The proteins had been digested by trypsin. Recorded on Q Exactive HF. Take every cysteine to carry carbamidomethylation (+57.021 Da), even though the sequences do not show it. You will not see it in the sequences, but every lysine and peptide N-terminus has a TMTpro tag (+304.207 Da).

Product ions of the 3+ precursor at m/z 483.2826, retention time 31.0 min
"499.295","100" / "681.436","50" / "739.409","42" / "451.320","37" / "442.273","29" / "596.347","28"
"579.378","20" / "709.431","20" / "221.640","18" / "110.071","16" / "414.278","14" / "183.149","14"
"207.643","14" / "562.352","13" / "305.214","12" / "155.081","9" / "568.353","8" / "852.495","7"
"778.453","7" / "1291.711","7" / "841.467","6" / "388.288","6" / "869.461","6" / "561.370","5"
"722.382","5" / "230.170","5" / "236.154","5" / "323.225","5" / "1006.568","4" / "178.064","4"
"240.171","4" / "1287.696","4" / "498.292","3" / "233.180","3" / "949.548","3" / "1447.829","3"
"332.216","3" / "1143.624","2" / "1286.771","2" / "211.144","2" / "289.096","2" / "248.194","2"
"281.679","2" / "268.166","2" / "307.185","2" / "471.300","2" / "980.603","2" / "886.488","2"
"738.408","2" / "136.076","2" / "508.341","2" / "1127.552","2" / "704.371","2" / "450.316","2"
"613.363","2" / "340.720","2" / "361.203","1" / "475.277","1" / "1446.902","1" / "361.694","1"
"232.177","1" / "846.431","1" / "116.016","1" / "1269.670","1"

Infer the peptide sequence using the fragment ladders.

The precursor has m/z 483.2826 and charge 3+, which gives a neutral mass of 1446.826 Da.

Series: y; read from: C-terminus; start: water plus a proton (19.018):
y1 451.320: +432.302 = K(+304.21)
y2 579.378: +128.058 = Q
y3 739.409: +160.031 = C(+57.02)
y4 852.495: +113.086 = L/I
y5 949.548: +97.053 = P
y6 1006.568: +57.020 = G
How far from the last y ion to MH+? 441.27 = H with the terminal +304.21

Reading from the N-terminal end, the b series starts at a proton (1.007):
b1 442.273: +441.266 = H with the terminal +304.21
b2 499.295: +57.022 = G
b3 596.347: +97.052 = P
b4 709.431: +113.084 = L/I
b5 869.461: +160.030 = C(+57.02)
Last b ion to whole peptide (MH+, less water): 560.36 = a gap, perhaps K(+304.21) + Q

The peptide in the match is HGPICQK, at 1446.826 Da by calculation. The mass differences alone cannot distinguish L from I.

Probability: 99%
Annotated peaks:
  110.071 imm(H)
  155.081 internal-GP
  183.149 internal-PI-CO
  211.144 internal-PI
  221.640 b1++
  268.166 internal-GPI
  281.679 y2-NH3++
  289.096 internal-CQ
  305.214 tag ion
  361.694 y3-NH3++
  414.278 a1+
  442.273 b1+
  451.320 y1+
  471.300 a2+
  475.277 y5++
  499.295 b2+
  561.370 y2-H2O+
  562.352 y2-NH3+
  568.353 a3+
  579.378 y2+
  596.347 b3+
  681.436 a4+
  709.431 b4+
  722.382 y3-NH3+
  739.409 y3+
  841.467 a5+
  852.495 y4+
  869.461 b5+
  949.548 y5+
  1006.568 y6+
  1447.829 parent+